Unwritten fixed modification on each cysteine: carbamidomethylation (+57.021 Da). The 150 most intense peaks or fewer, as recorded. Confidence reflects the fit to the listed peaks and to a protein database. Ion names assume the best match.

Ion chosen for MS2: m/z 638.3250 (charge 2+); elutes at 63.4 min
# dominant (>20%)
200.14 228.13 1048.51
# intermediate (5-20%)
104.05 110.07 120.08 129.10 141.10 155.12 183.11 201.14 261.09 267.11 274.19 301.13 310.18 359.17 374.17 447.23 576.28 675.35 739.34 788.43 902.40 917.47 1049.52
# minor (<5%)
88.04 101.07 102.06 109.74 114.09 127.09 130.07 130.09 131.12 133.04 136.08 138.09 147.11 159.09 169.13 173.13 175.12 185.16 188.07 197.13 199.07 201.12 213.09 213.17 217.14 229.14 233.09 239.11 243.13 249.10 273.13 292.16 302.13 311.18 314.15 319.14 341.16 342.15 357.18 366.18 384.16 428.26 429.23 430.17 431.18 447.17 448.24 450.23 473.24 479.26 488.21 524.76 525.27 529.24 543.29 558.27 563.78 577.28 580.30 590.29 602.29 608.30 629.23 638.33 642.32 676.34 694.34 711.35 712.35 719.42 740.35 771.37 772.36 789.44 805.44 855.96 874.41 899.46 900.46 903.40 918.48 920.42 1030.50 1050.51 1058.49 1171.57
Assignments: 147.11 = y1, 310.18 = y2, 447.23 = y3, 576.28 = y4, 675.35 = y5, 788.43 = y6, 917.47 = y7, 1048.51 = y8, 524.76 = y8++, 228.13 = b2, 359.17 = b3, 488.21 = b4, 129.10 = y1-H2O, 130.09 = y1-NH3, 429.23 = y3-H2O, 558.27 = y4-H2O, 899.46 = y7-H2O, 450.23 = y7-H2O++, 1030.50 = y8-H2O, 341.16 = b3-H2O, 342.15 = b3-NH3, 200.14 = a2, 233.09 = internal ME-CO, 239.11 = internal EH-CO, 243.13 = internal EL, 249.10 = internal EH-H2O, 261.09 = internal ME, 267.11 = internal EH, 273.13 = internal HY-CO, 301.13 = internal HY, 366.18 = internal VEH, 374.17 = internal IME, 430.17 = internal EHY, 473.24 = internal MELV, 479.26 = internal LVEH, 529.24 = internal VEHY, 102.06 = imm. E, 104.05 = imm. M, 110.07 = imm. H, 136.08 = imm. Y, 201.14 = a2 13C, 229.14 = b2 13C, 302.13 = internal HY 13C, 311.18 = y2 13C, 431.18 = internal EHY 13C, 448.24 = y3 13C, 525.27 = y8++ 13C, 577.28 = y4 13C, 676.34 = y5 13C, 789.44 = y6 13C, 900.46 = y7-H2O 13C, 918.48 = y7 13C, 1049.52 = y8 13C
Peptide matches:
#1 NIMELVEHYK [very high, 99%]
Modified residues: none
Formula: C57H90N14O17S
Mass error: +2.0 ppm
Bonds covered: 8 of 9
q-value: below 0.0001

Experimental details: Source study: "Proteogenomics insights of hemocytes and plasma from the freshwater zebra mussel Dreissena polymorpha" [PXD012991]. The sample comes from Dreissena polymorpha. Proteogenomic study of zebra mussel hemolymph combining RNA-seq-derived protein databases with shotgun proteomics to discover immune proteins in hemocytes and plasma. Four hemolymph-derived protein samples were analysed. Proteins were cut into peptides with trypsin. The experiment used Q Exactive as its mass spectrometer.